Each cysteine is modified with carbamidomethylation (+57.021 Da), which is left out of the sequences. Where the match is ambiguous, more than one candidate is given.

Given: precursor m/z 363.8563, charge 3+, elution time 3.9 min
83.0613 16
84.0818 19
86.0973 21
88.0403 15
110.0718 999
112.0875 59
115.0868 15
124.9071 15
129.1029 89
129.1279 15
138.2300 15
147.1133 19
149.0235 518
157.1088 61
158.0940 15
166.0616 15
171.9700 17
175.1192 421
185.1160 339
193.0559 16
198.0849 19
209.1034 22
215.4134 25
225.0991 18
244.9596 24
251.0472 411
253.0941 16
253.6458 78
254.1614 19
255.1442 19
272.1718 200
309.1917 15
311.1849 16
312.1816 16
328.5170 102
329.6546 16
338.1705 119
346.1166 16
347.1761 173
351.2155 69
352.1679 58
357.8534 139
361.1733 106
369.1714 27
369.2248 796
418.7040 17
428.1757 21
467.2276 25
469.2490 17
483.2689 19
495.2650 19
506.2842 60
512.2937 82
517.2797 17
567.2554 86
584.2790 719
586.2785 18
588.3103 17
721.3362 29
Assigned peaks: 175.12 is y1 +R, 272.17 is y2 +P, 369.22 is y3 +P, 185.12 is y3 2+, 506.28 is y4 +H, 253.65 is y4 2+, 418.70 is y8 2+, 467.23 is y9 2+ +P, 254.16 is b2 +RP, 311.18 is b3 +G, 469.25 is b5 +TG, 584.28 is b6 +D, 721.34 is b7 +H, 361.17 is b7 2+, 157.11 is y1-H2O, 158.09 is y1-NH3, 255.14 is y2-NH3, 351.22 is y3-H2O, 567.26 is b6-NH3, 352.17 is b7-H2O 2+, 357.85 is precursor-H2O 3+, 225.10 is internal-DH-CO, 253.09 is internal-DH, 428.18 is internal-PGTGD, 88.04 is immonium D, 110.07 is immonium H, 112.09 is immonium R-NH3
Match: RPGTGDHPPR [99%]
Mods: none
Calculated mass: 1088.5475 Da
Mass error: -0.4 ppm
Share of listed intensity explained: 69%
Species: Frankia alni
Residues whose order the peaks leave open: T4-G5

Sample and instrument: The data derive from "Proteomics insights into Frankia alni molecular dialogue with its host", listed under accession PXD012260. This sample is of Frankia alni ACN14a origin. The sample: strain: ACN14a. Proteolysis was carried out with trypsin. Instrument used: Q Exactive.